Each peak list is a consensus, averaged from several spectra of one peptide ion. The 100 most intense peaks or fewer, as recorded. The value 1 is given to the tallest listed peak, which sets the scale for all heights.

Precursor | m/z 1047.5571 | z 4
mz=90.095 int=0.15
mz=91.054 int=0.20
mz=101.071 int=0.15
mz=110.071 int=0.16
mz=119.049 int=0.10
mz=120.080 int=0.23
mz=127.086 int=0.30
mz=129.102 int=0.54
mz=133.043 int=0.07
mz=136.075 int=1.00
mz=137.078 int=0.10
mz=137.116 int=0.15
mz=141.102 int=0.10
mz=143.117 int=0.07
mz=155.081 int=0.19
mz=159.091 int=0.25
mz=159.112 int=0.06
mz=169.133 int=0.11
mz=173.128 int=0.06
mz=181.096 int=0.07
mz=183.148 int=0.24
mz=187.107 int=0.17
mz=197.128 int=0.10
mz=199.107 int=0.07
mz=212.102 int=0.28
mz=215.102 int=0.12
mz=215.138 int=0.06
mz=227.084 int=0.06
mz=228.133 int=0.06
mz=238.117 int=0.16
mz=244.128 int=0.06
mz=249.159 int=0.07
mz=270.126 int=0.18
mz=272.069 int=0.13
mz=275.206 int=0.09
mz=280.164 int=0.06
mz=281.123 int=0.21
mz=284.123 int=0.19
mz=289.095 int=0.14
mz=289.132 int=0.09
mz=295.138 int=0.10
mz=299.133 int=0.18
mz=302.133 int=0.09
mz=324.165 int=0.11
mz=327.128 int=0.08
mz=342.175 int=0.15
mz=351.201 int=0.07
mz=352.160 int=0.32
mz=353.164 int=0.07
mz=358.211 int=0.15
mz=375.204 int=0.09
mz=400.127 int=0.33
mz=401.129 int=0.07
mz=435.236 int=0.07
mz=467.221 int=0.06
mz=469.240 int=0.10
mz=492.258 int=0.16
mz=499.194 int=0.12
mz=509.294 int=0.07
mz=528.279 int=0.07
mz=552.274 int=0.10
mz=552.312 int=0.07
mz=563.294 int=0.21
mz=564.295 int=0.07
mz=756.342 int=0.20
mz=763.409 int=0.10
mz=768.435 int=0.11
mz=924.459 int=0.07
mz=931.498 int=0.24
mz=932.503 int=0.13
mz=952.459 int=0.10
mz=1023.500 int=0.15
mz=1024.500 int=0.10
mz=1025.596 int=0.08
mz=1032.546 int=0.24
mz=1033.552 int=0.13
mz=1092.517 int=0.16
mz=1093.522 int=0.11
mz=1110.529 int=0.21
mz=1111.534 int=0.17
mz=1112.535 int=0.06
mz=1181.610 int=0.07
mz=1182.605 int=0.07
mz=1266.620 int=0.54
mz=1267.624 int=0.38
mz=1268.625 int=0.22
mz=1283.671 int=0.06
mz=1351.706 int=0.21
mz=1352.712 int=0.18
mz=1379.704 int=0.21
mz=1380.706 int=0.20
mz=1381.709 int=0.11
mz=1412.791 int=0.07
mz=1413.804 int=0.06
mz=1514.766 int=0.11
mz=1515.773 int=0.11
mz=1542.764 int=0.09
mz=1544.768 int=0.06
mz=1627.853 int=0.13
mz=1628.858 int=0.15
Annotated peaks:
mz,ion
272.07,b2+ +C(pyrocam)Q
400.13,b3+ +Q
499.19,b4+ +V
756.34,b6+ +TR
952.46,b8+ +PV
1023.50,b9+ +A
1110.53,b10+ +S
1266.62,b12+ +VG
1379.70,b13+ +L
1542.76,b14+ +Y
351.20,y7-NH3++
1092.52,b10-H2O+
924.46,a8+
1351.71,a13+
1514.77,a14+
212.10,PGG internal
244.13,SVG internal
289.13,GCK internal
299.13,PGGS internal
358.21,PLF internal
467.22,PGGSAP internal
101.07,imm(Q)
120.08,imm(F)
136.08,imm(Y)
137.08,imm(Y) isotope
401.13,b3+ isotope
1024.50,b9+ isotope
1093.52,b10-H2O+ isotope
1111.53,b10+ isotope
1112.54,b10+ 2nd isotope
1267.62,b12+ isotope
1268.63,b12+ 2nd isotope
1352.71,a13+ isotope
1380.71,b13+ isotope
1381.71,b13+ 2nd isotope
1515.77,a14+ isotope
Interpretation: C(pyrocam)QQVTRPVASVGLYIPGGSAPLFSTVLM(ox)LATPASIAGCKKV
Conf.: very likely, 90%
Modified residues: cyclised carbamidomethylation on C1 and oxidation on M28
Calculated monoisotopic mass: 4186.1993 Da
Explained intensity: 45%
Bond coverage: 10 of 40
From protein: Histidinol dehydrogenase (hisD, P06988)
Protein's organism: Escherichia coli

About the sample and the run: Sample source (organism): Escherichia coli. Fragmentation type: HCD.